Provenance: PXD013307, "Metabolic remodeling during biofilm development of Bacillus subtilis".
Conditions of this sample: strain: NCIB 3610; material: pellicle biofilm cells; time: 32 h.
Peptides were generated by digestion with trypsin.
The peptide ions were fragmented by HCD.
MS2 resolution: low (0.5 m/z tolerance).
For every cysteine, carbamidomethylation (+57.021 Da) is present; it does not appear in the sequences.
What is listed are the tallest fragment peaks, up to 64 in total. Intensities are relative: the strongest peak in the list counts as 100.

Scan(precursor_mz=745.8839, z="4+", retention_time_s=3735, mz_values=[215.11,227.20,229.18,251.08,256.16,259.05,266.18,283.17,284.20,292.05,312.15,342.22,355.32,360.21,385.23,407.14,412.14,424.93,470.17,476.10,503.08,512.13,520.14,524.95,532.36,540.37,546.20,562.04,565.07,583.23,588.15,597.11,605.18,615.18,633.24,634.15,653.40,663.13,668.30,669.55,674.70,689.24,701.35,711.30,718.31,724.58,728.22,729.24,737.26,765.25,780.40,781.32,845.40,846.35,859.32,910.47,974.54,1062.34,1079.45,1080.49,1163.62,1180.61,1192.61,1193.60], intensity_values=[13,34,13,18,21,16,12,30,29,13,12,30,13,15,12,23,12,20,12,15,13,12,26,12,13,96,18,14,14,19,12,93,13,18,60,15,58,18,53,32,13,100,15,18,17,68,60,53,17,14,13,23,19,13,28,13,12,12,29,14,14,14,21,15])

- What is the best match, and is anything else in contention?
  LIDYQLIDSTEELAAILGCGHPSSIHK
Est. probability: 99%

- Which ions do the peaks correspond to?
  227.20 → b2
266.18 → y2-H2O
284.20 → y2
342.22 → b3
540.37 → y10²⁺
633.24 → b5
634.15 → b5 isotope
653.40 → y12²⁺
668.30 → y6
689.24 → y13²⁺
724.58 → y14²⁺
845.40 → y16²⁺ or y8-NH3
974.54 → b8
1079.45 → y10
1080.49 → y10 isotope
1192.61 → y11
1193.60 → y11 isotope